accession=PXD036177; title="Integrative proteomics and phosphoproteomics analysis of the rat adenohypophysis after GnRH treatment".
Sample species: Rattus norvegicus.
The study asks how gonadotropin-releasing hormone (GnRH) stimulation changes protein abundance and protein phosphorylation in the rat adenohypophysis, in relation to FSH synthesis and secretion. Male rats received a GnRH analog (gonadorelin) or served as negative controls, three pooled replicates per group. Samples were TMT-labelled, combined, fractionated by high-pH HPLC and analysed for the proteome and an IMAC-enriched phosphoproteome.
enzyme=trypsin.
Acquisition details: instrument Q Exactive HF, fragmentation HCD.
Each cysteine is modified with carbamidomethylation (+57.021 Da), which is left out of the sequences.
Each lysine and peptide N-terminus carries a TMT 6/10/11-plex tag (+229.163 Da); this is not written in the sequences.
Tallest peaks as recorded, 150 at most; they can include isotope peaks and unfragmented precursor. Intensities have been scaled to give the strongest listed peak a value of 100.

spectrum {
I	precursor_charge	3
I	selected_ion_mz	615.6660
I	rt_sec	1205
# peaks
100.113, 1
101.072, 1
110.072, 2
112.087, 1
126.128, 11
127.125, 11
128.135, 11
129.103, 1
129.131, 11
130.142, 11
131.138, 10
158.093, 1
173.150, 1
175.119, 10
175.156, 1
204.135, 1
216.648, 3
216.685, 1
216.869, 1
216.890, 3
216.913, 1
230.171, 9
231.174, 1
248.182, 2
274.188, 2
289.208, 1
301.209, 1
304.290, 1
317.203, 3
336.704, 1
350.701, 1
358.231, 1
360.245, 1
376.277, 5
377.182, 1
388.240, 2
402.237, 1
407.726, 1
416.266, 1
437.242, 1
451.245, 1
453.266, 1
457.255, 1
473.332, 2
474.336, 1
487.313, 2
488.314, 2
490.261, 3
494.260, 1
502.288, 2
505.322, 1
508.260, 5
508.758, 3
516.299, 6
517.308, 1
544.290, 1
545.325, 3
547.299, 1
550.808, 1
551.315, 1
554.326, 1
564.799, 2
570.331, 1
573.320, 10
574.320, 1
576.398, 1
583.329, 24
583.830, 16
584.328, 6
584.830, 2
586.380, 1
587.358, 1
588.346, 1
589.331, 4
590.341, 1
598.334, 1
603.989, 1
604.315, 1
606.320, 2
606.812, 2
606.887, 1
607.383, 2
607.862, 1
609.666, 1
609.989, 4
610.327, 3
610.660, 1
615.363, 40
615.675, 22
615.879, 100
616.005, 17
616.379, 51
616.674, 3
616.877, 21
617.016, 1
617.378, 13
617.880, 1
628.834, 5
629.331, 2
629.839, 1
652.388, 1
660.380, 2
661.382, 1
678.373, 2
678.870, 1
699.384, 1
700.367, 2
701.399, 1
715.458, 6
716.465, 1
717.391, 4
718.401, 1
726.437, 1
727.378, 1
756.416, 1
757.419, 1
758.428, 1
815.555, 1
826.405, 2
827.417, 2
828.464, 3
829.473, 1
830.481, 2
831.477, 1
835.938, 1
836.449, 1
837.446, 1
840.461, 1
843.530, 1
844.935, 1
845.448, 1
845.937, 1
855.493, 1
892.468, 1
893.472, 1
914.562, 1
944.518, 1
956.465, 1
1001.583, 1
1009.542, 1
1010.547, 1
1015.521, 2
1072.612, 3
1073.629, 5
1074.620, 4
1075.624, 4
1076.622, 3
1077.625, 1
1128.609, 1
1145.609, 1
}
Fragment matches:
175.119  y1
377.182  y3
490.261  y4
589.331  y5
717.391  y6
830.481  y7
944.518  y8
1145.609  y10
350.701  b4^2
407.726  b5^2
451.245  b6^2
1015.521  b7
508.260  b7^2
1128.609  b8
564.799  b8^2
628.834  b9^2
678.373  b10^2
835.938  b13^2
158.093  y1-NH3
699.384  y6-H2O
700.367  y6-NH3
554.326  b3-NH3
827.417  b13-NH3^2
609.666  precursor-H2O^3
609.989  precursor-NH3^3
101.072  imm Q
112.087  imm R-NH3
230.171  tag ion
126.128  reporter
127.125  reporter
128.135  reporter
129.131  reporter
130.142  reporter
131.138  reporter
231.174  tag ion isotope
508.758  b7^2 isotope
610.327  precursor-NH3^3 isotope
610.660  precursor-NH3^3 2nd isotope
629.331  b9^2 isotope
629.839  b9^2 2nd isotope
678.870  b10^2 isotope
831.477  y7 isotope
Leading candidate: RANENSNIQVLSDR [confident, 99%]
Calculated monoisotopic mass: 1843.9703 Da
Matched intensity: 24%
Protein: Pre-mRNA 3'-end-processing factor FIP1 (Fip1l1, Q5U317)
Position in protein: 271-284
Order not shown by the fragments: R1-E4, S12-D13